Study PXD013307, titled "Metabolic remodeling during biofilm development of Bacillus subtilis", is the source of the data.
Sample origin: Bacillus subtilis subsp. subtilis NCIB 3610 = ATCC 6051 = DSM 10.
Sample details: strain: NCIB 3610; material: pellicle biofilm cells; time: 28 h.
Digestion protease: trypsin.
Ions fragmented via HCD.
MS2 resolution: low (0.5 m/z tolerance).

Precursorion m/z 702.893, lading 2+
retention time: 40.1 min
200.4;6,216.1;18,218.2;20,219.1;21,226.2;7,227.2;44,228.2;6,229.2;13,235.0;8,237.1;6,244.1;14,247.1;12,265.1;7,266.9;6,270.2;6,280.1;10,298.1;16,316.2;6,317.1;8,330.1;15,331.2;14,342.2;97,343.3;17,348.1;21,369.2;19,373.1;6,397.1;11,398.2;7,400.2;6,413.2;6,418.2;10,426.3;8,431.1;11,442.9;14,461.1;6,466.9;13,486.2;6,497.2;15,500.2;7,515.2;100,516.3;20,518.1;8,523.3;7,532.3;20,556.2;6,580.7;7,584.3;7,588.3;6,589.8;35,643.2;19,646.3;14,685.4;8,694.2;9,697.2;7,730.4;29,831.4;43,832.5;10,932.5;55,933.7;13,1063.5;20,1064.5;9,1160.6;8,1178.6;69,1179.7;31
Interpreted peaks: 218.2 [y2]; 331.2 [y3]; 418.2 [y4]; 515.2 [y5]; 643.2 [y6]; 730.4 [y7]; 831.4 [y8]; 932.5 [y9]; 466.9 [y9²⁺]; 1063.5 [y10]; 532.3 [y10²⁺]; 1178.6 [y11]; 589.8 [y11²⁺]; 646.3 [y12²⁺]; 227.2 [b2]; 342.2 [b3]; 400.2 [y4-H2O]; 497.2 [y5-H2O]; 523.3 [y10-H2O²⁺]; 1160.6 [y11-H2O]; 580.7 [y11-H2O²⁺]; 556.2 [b5-H2O]; 516.3 [y5 13C]; 832.5 [y8 13C]; 1064.5 [y10 13C]; 1179.7 [y11 13C]
Proposed peptide: LIDMTTSKPSLAK - confident
Formula: C61H109N15O20S
Calculated mass: 1403.7694 Da
Backbone bonds with an ion: 11 of 12
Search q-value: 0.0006
Source protein: Uncharacterized oxidoreductase YkwC (ykwC, O34948)
Residues: 92-104
Species: Bacillus subtilis
Measured neutral mass: 1403.771 Da
Specificity: one end was not made by the enzyme
Order not shown by the fragments: A12-K13